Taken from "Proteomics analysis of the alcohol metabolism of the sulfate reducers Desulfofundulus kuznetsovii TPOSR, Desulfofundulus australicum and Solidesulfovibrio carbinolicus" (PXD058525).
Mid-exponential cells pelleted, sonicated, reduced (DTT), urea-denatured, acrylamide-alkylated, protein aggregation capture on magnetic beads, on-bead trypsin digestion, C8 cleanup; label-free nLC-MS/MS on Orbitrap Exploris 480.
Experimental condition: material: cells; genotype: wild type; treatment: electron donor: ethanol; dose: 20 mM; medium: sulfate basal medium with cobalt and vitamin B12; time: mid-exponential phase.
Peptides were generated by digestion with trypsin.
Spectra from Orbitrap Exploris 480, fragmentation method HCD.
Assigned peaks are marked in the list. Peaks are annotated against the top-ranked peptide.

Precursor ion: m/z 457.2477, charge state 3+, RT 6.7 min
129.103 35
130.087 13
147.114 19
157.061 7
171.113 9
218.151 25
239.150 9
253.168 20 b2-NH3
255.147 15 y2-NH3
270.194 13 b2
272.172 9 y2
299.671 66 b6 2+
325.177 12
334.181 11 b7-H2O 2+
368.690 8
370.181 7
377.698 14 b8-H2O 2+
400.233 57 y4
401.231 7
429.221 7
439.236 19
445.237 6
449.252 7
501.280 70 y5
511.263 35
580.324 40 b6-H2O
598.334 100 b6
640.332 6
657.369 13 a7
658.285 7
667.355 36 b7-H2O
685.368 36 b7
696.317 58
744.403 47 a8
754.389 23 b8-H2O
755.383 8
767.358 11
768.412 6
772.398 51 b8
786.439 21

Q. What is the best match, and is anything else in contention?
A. {"LRPGSSSSPTGAPR": "almost certain"}

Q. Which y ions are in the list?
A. y2, y4 and y5.

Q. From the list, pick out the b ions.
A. b2, b6, b7 and b8.

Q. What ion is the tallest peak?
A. mz=598.334; ion=b6; description=the first 6 residues (LRPGSS), charge 1+